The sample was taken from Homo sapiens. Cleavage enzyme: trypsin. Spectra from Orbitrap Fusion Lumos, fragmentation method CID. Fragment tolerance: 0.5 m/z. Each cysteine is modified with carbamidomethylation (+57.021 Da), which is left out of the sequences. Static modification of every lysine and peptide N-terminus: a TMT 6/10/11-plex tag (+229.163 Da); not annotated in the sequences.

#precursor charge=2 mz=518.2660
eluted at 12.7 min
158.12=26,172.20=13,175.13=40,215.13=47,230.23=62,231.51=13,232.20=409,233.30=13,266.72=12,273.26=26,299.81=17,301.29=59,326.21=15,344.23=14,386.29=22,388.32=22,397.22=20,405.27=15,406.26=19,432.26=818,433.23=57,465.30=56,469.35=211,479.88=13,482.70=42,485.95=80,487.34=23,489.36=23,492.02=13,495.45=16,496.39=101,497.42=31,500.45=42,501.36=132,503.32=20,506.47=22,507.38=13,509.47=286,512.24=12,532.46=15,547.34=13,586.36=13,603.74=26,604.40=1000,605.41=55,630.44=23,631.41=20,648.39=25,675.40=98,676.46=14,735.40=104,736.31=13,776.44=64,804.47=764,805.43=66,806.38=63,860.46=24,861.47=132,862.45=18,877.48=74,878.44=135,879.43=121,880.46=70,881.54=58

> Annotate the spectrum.
604.40  b4
432.26  y4
804.47  b6
232.20  y2
509.47  p-H2O(2+)
861.47  b7
735.40  y7
675.40  b5
805.43  b6 M+1
776.44  a6
301.29  b1
433.23  y4 M+1
605.41  b4 M+1
215.13  y2-NH3
175.13  y1
158.12  y1-NH3
273.26  a1
648.39  y6
489.36  b3
630.44  y6-H2O
388.32  b2
862.45  b7 M+1
676.46  b5 M+1
736.31  y7 M+1

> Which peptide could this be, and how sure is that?
* ASTDAEGR | 99%

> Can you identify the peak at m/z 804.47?
The peak at m/z 804.47 is the ion b6, which here means the first 6 residues (ASTDAE), charge 1+.